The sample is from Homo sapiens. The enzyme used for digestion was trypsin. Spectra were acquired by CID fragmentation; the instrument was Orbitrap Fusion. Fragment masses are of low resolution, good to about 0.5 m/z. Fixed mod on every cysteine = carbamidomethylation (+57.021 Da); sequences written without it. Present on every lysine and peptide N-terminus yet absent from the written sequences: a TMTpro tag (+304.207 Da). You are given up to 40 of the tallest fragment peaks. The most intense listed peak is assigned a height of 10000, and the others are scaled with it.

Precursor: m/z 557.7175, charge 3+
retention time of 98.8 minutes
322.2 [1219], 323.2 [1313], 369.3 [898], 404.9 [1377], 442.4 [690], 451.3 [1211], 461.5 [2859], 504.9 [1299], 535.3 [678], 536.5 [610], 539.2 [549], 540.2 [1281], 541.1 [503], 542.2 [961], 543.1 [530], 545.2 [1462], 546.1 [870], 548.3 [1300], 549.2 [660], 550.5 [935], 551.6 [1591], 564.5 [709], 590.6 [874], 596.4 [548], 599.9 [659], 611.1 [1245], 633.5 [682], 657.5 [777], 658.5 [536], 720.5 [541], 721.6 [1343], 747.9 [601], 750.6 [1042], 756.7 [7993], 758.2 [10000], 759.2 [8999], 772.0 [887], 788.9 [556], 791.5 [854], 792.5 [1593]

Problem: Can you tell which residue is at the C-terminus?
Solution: K (lysine).

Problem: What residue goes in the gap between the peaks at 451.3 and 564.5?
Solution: Peak-to-peak difference 113.2; matches leucine or isoleucine (L/I), residue mass 113.1.

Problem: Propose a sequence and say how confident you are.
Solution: {"KALSVLK": "99%"}

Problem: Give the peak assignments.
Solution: y1 +K 451.3; y2 +L 564.5; y4 +SV 750.6; b1^2+ +K 369.3; b2^2+ +A 404.9; b3^2+ +L 461.5; b4^2+ +S 504.9; b6^2+ +VL 611.1; b2-NH3 791.5